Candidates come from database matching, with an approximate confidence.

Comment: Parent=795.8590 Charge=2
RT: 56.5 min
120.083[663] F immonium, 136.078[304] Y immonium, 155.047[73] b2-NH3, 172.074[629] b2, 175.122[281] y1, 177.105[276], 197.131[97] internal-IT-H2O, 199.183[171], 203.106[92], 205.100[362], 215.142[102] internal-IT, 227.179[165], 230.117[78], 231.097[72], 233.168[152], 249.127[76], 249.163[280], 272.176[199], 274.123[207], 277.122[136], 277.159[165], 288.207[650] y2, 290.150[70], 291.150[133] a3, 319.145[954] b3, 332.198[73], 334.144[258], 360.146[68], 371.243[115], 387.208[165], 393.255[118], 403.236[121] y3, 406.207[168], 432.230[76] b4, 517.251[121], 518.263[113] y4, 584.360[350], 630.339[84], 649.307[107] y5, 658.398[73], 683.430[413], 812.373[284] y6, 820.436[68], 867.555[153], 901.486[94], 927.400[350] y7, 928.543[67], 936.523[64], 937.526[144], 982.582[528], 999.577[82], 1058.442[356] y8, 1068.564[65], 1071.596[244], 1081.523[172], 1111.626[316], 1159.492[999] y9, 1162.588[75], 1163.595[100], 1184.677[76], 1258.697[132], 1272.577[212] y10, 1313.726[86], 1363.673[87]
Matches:
#1 GNFITMDYMDDIR, 99%
Modified residues: none | Elemental formula: C68H103N17O23S2 | Theoretical neutral mass: 1589.6854 Da | Backbone bonds with an ion: 11 of 12 | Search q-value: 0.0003 | Protein: Elongation factor 4 (lepA, A0A1D2JX39) | Organism: Brochothrix thermosphacta | Residues whose order the peaks leave open: G1-N2

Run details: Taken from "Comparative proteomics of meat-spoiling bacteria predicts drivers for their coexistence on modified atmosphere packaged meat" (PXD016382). Conditions of this sample: material: bacterial cells; medium: meat simulation medium; time: exponential growth phase. Proteins were cut into peptides with trypsin. Measured on Q Exactive HF-X (HCD).